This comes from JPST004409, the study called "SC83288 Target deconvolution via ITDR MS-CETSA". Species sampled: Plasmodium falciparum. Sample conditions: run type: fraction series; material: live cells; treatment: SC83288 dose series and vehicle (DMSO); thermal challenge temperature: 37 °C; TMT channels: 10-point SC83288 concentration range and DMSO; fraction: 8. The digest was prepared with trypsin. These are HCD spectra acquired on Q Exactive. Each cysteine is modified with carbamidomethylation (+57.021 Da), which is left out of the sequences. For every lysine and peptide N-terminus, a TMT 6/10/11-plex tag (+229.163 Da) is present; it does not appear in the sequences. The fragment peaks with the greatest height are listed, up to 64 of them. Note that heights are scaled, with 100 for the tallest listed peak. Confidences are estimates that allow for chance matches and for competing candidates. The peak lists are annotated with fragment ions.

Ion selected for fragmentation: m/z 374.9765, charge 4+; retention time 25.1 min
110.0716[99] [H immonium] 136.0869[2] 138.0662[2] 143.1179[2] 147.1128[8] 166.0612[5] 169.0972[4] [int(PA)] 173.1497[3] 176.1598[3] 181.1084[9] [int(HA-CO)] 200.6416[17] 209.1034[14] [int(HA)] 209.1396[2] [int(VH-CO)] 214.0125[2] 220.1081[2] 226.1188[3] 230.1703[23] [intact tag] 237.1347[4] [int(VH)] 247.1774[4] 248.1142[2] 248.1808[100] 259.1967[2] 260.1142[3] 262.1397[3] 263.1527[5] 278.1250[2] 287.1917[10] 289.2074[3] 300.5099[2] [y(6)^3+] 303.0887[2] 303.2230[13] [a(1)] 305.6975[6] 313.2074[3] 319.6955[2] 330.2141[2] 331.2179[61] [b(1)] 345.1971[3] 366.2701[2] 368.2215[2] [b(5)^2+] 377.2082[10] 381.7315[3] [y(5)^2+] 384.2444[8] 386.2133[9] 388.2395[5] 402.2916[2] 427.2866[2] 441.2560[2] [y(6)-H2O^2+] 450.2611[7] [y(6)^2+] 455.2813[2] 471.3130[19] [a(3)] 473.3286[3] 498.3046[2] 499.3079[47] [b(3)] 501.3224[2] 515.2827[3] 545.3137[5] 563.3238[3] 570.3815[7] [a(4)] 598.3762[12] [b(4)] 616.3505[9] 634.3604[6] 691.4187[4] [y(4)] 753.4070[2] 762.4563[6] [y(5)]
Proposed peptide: TPAVHASLDK
Confidence: 95%
Lower-ranked matches: none
Formula: C61[13C]8H115N15[15N]2O19 | Precursor mass error: +0.3 ppm | Share of listed intensity explained: 55% | Bond coverage: 5 of 9 | Measured neutral mass: 1495.877 Da | Specificity: one end was not made by the enzyme | Order not fixed by the main ion series: P2-A3, S7-K10